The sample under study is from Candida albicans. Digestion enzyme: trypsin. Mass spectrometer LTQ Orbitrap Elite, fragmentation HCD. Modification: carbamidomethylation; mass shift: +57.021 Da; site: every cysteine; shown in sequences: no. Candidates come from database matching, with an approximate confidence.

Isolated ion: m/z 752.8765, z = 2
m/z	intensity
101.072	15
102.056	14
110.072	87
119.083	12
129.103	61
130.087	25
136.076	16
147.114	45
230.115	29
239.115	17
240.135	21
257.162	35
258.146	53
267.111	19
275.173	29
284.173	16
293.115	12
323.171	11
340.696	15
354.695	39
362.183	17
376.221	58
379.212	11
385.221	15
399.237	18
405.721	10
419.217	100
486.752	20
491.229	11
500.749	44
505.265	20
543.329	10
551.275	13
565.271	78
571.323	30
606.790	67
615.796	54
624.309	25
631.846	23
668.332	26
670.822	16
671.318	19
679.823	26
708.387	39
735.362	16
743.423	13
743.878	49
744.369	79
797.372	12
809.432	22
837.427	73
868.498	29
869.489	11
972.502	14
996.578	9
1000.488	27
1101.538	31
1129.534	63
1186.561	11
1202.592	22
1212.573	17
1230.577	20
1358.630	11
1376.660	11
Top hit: RLEATHEYETQK - 99%
Chemical formula: C64H101N19O23
Calculated monoisotopic mass: 1503.7318 Da
Explained intensity: 83%
Bond coverage: 8 of 11
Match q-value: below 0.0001
Observed mass: 1503.738 Da
Annotation:
- b7++, 419.22
- immonium H, 110.07
- prec-NH3++, 744.37
- b9++, 565.27
- b7, 837.43
- b10-H2O++, 606.79
- b9, 1129.53
- y1-H2O, 129.10
- y3, 376.22
- b10++, 615.80
- y2-NH3, 258.15
- prec-H2O++, 743.88
- y1, 147.11
- b8++, 500.75
- b6, 708.39
- b6++, 354.70
- y2-H2O, 257.16
- a9, 1101.54
- b5, 571.32
- internal TQ, 230.12
- y2, 275.17
- b8, 1000.49
- y5, 668.33
- b11++, 679.82
- y1-NH3, 130.09
- a7, 809.43
- a10, 1202.59
- y4, 505.27
- b10, 1230.58
- internal HE, 267.11
- b11-H2O++ isotope, 671.32
- b3, 399.24
- internal TH, 239.12
- b10-H2O, 1212.57
- immonium Y, 136.08
- b11-H2O++, 670.82
- immonium Q, 101.07
- a8, 972.50
- immonium E, 102.06
- internal EY, 293.12
- y6, 797.37
- b11, 1358.63
- a5, 543.33